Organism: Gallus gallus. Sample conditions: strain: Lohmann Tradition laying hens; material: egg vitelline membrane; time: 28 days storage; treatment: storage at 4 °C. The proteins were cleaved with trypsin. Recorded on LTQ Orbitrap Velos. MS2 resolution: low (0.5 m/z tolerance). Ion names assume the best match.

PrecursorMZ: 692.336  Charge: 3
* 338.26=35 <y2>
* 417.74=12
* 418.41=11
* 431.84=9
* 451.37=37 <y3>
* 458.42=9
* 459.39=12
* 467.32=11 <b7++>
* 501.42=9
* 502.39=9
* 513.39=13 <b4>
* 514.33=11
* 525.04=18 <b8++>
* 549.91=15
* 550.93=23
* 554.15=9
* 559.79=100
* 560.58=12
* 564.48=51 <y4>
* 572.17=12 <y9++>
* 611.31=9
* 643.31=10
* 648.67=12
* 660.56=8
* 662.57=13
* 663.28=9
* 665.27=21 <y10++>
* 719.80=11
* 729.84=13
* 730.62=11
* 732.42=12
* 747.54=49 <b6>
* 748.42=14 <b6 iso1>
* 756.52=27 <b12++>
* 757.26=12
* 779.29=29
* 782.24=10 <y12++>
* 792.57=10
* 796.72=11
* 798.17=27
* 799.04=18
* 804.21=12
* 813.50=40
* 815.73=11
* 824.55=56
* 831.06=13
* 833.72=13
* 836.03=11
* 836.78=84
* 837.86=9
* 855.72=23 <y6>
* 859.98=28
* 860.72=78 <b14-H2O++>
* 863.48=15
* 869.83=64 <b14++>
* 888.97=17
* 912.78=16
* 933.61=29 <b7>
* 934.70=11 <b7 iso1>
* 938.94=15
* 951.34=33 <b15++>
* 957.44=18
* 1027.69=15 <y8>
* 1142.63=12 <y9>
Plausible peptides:
- ERQVYAWDDGYQIIYR 0.99
Modifications: none; Bonds covered: 9 of 15; Protein: Olfactomedin-like protein 3 (OLFML3, Q25C36); Residues: 368-383; Measured neutral mass: 2073.986 Da